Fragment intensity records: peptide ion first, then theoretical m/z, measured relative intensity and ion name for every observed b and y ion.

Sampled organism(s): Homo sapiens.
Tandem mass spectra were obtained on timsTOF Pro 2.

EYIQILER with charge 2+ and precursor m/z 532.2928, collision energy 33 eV
293.113 [183] "b2"
417.246 [138] "y3"
530.330 [500] "y4"
534.256 [27] "b4"
658.388 [1000] "y5"
771.472 [243] "y6"
934.536 [225] "y7"

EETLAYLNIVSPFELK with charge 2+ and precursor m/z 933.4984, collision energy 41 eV
360.140 [884] "b3"
473.224 [916] "b4"
536.308 [968] "y4"
544.261 [516] "b5"
633.361 [926] "y5"
707.325 [495] "b6"
720.393 [811] "y6"
819.461 [1000] "y7"
820.409 [200] "b7"
932.545 [631] "y8"
934.452 [589] "b8"
1046.588 [474] "y9"
1047.536 [463] "b9"
1159.672 [842] "y10"
1322.735 [221] "y11"
1393.773 [389] "y12"
1506.857 [505] "y13"

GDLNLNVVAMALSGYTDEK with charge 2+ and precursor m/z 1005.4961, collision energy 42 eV
400.183 [520] "b4"
492.230 [267] "y4"
513.267 [507] "b5"
627.310 [467] "b6"
712.315 [854] "y6"
726.378 [600] "b7"
799.347 [894] "y7"
825.446 [1000] "b8"
896.484 [427] "b9"
912.431 [880] "y8"
983.468 [613] "y9"
1027.524 [547] "b10"
1098.561 [427] "b11"
1114.509 [387] "y10"
1185.546 [333] "y11"
1211.645 [427] "b12"
1284.614 [586] "y12"
1298.677 [413] "b13"
1497.725 [707] "y14"

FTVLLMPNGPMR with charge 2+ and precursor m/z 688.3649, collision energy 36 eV
249.123 [86] "b2"
306.159 [45] "y2"
348.192 [145] "b3"
403.212 [44] "y3"
460.234 [53] "y4"
461.276 [139] "b4"
574.277 [81] "y5"
574.360 [73] "b5"
671.329 [1000] "y6"
705.400 [16] "b6"
802.370 [448] "y7"
915.454 [422] "y8"
916.496 [7] "b8"
1028.538 [217] "y9"
1127.606 [108] "y10"
1228.654 [47] "y11"

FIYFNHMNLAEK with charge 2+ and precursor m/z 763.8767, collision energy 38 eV
261.160 [556] "b2"
347.193 [812] "y3"
424.223 [1000] "b3"
460.277 [402] "y4"
574.320 [256] "y5"
705.360 [282] "y6"
822.393 [342] "b6"
842.419 [77] "y7"
956.462 [453] "y8"
1103.530 [273] "y9"
1251.598 [171] "b10"
1266.594 [607] "y10"
1380.641 [385] "b11"

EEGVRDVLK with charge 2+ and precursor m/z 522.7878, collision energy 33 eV
260.197 [550] "y2"
316.114 [483] "b3"
474.292 [817] "y4"
571.283 [767] "b5"
630.393 [808] "y5"
686.310 [1000] "b6"
729.462 [333] "y6"
785.379 [467] "b7"
786.483 [492] "y7"
898.463 [408] "b8"
915.526 [308] "y8"

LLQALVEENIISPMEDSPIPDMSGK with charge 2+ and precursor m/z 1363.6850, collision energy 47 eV
634.286 [1000] "y6"
767.466 [1000] "b7"
844.423 [905] "y8"
896.509 [651] "b8"
931.455 [635] "y9"
1046.482 [651] "y10"
1123.636 [524] "b10"
1175.525 [365] "y11"
1236.720 [444] "b11"
1323.752 [714] "b12"
1403.618 [698] "y13"
1490.650 [556] "y14"

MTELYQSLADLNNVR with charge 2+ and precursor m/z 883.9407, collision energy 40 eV
362.138 [855] "b3"
475.222 [1000] "b4"
502.273 [686] "y4"
615.357 [798] "y5"
638.285 [516] "b5"
730.384 [847] "y6"
766.344 [661] "b6"
801.421 [782] "y7"
853.376 [153] "b7"
914.505 [371] "y8"
966.460 [202] "b8"
1001.537 [686] "y9"
1037.497 [355] "b9"
1129.596 [81] "y10"
1265.608 [306] "b11"
1292.659 [298] "y11"
1405.743 [73] "y12"

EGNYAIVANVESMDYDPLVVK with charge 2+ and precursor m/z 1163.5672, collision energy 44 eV
246.181 [521] "y2"
301.114 [675] "b3"
458.334 [786] "y4"
464.178 [744] "b4"
535.215 [197] "b5"
555.386 [470] "y5"
648.299 [778] "b6"
670.413 [273] "y6"
747.367 [1000] "b7"
818.404 [444] "b8"
833.477 [795] "y7"
932.447 [359] "b9"
948.504 [179] "y8"
1031.516 [179] "b10"
1160.558 [607] "b11"
1166.576 [376] "y10"
1295.619 [556] "y11"
1579.767 [103] "y14"
1678.836 [94] "y15"

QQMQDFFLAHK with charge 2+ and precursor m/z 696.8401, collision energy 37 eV
257.124 [287] "b2"
284.172 [463] "y2"
355.209 [544] "y3"
388.165 [544] "b3"
468.293 [529] "y4"
615.361 [427] "y5"
631.250 [74] "b5"
762.430 [1000] "y6"
778.319 [537] "b6"
877.457 [456] "y7"
1005.515 [323] "y8"
1038.471 [162] "b8"
1109.508 [404] "b9"
1136.556 [368] "y9"